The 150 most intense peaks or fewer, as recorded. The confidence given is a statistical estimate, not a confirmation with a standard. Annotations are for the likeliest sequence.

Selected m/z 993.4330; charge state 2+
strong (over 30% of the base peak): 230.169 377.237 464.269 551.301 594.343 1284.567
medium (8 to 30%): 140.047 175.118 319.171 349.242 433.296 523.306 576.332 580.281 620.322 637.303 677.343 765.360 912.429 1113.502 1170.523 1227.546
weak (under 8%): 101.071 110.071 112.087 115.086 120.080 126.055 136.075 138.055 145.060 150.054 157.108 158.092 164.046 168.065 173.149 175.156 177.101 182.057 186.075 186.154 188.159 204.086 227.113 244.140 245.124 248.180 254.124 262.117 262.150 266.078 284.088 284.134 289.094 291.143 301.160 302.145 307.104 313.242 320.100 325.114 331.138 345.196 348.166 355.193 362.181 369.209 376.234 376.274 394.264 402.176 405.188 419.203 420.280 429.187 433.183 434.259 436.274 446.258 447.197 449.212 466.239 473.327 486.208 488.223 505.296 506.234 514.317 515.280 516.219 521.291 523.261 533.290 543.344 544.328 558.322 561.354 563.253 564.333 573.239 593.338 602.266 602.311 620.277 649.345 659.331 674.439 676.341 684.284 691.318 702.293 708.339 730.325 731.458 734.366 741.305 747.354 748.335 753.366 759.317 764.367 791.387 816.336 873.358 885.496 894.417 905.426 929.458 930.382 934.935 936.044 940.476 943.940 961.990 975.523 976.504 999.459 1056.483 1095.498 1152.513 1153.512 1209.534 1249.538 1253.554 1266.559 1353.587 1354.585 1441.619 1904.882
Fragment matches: 112.087 [imm(R-NH3)]; 120.080 [imm(F)]; 145.060 [int GS]; 157.108 [y1-H2O+]; 158.092 [y1-NH3+]; 175.118 [y1+]; 230.169 [tag ion]; 244.140 [y2-H2O+]; 245.124 [y2-NH3+]; 262.117 [int GGF]; 262.150 [y2+]; 301.160 [y3-H2O+]; 302.145 [y3-NH3+]; 319.171 [y3+]; 349.242 [a1+]; 377.237 [b1+]; 436.274 [a2+]; 446.258 [b2-H2O+]; 449.212 [y4-NH3+]; 464.269 [b2+]; 466.239 [y4+]; 506.234 [y5-NH3+]; 523.261 [y5+]; 523.306 [a3+]; 533.290 [b3-H2O+]; 551.301 [b3+]; 563.253 [y6-NH3+]; 580.281 [y6+]; 620.277 [y7-NH3+]; 637.303 [y7+]; 684.284 [b4-H2O+]; 691.318 [y8-NH3+]; 702.293 [b4+]; 708.339 [y8+]; 741.305 [b5-H2O+]; 747.354 [y9-H2O+]; 748.335 [y9-NH3+]; 759.317 [b5+]; 765.360 [y9+]; 816.336 [b6+]; 873.358 [b7+]; 894.417 [y10-H2O+]; 912.429 [y10+]; 930.382 [b8+]; 999.459 [y11+]; 1056.483 [y12+]; 1095.498 [y13-H2O+]; 1113.502 [y13+]; 1152.513 [y14-H2O+]; 1170.523 [y14+]; 1209.534 [y15-H2O+]; 1227.546 [y15+]; 1266.559 [y16-H2O+]; 1284.567 [y16+]
Proposed peptide: (+229.16)-FSSC(+47.98)GGGGGSFGAGGGFGSR (highly likely, 90%)
Chemical formula: C79[13C]4H121N24[15N]O30S
Intensity explained: 59%
Backbone bonds with an ion: 19 of 19
Protein: Keratin, type II cytoskeletal 1 (KRT1, P04264)
Organism: Homo sapiens
Stretches of unproven order: none

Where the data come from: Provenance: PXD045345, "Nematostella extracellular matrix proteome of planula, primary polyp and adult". The analysed material came from Nematostella vectensis. Conditions of this sample: material: decellularized mesoglea (extracellular matrix). Digestion was done with trypsin. Measurements were performed with Q Exactive as the instrument.